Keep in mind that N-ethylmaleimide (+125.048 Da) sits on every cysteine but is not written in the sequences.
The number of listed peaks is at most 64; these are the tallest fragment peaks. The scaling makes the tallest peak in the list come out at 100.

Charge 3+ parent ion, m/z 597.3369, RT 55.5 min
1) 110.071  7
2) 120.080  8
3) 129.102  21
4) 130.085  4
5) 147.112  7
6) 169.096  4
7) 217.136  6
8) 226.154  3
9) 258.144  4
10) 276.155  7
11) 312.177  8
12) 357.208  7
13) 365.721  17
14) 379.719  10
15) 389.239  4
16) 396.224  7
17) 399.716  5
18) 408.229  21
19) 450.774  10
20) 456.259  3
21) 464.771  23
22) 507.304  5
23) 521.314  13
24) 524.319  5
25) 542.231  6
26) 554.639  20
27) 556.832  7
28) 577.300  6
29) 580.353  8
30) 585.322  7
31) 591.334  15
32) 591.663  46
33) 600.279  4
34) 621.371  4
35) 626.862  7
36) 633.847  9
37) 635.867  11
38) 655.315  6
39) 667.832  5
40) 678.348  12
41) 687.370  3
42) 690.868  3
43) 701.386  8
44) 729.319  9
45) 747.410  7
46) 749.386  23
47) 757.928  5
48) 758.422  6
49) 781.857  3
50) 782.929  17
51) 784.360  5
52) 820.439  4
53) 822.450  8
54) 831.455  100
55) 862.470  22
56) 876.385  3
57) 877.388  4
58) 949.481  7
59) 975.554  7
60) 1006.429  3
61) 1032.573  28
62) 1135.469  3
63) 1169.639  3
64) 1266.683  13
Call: KPALNPHGLLATGMLEK
Probability correct: 99%
Next best: none
Modified residues: none | Precursor error: -1.8 ppm | Intensity explained: 79% | Residues whose order the peaks leave open: none
Labelled peaks: imm. H at 110.071 | y1-18 at 129.102 | y1-17 at 130.085 | y1 at 147.112 | int PA at 169.096 | b2 at 226.154 | y2-18 at 258.144 | y2 at 276.155 | b7^2 at 379.719 | y3 at 389.239 | int PALN at 396.224 | b8-17^2 at 399.716 | b8^2 at 408.229 | b9-17^2 at 456.259 | b9^2 at 464.771 | b10^2 at 521.314 | b5 at 524.319 | y16^3 at 554.639 | b11^2 at 556.832 | y5 at 577.300 | y11^2 at 585.322 | parent-18^3 at 591.334 | parent-17^3 at 591.663 | b6 at 621.371 | b13-18^2 at 626.862 | y12^2 at 633.847 | b13^2 at 635.867 | y6 at 678.348 | y13^2 at 690.868 | b14^2 at 701.386 | y14^2 at 747.410 | y7 at 749.386 | b15^2 at 757.928 | y15^2 at 782.929 | b16^2 at 822.450 | y16^2 at 831.455 | y8 at 862.470 | y9 at 975.554 | y10 at 1032.573 | y11 at 1169.639 | y12 at 1266.683
Probable second peptide in the scan: HGYIEEFEEIDDHR (3+, m/z 596.93): y2 at 312.177 | y4 at 542.231 | b5 at 600.279 | y5 at 655.315 | b6 at 729.319 | y6 at 784.360 | b7 at 876.385

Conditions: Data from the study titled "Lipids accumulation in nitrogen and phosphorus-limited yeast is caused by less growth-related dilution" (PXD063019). The study's record names Yarrowia lipolytica and Rhodotorula toruloides. Sample conditions: strain: IFO0880; material: cells; method: label-free data-dependent acquisition, Orbitrap Fusion Lumos. The peptides come from proteins digested with trypsin. Fragmentation: HCD.